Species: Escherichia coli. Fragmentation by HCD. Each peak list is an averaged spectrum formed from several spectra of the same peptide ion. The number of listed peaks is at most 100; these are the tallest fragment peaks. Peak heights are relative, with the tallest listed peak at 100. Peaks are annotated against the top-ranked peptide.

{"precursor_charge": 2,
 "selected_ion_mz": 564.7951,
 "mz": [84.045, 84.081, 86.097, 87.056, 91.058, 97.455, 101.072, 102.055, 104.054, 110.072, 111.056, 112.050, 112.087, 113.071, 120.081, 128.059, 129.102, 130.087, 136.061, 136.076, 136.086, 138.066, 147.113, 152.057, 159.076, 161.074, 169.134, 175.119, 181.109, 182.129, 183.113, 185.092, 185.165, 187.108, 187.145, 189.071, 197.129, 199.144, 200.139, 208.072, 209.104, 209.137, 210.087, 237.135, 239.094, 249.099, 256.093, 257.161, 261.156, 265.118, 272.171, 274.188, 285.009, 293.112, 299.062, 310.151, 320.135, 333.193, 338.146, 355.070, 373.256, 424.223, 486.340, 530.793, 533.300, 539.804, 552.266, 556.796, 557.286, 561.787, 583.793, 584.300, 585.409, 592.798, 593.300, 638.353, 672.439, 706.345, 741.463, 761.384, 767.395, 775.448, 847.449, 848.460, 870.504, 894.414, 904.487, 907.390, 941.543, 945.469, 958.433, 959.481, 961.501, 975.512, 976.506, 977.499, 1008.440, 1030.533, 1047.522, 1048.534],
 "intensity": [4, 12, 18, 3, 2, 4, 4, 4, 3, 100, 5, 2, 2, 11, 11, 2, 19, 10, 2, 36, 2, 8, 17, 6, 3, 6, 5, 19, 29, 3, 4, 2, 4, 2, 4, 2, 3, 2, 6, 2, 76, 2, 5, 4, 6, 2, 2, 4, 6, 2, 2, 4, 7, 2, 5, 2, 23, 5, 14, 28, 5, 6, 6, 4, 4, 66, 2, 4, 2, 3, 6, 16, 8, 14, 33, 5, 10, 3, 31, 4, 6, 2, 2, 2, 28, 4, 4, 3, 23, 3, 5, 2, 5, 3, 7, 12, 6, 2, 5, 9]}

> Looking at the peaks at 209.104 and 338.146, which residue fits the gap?
Gap of 129.042 observed, consistent with residue mass 129.043 for glutamate (E).

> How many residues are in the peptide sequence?
10 residues.

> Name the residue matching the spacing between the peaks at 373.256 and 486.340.
Between the peaks lies a gap of 113.084, matching leucine or isoleucine (L/I), for which the residue mass is 113.084.

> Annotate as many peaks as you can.
84.045: immonium E-18
86.097: immonium L/I
102.055: immonium E
110.072: immonium H
112.087: immonium R-17
175.119: y1
181.109: a2
209.104: b2
257.161: y2-17
274.188: y2
310.151: a3
320.135: b3-18
338.146: b3
373.256: y3
486.340: y4
585.409: y5
672.439: y6

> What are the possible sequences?
HAEC[Oxidation]SVLVVR, probability 99%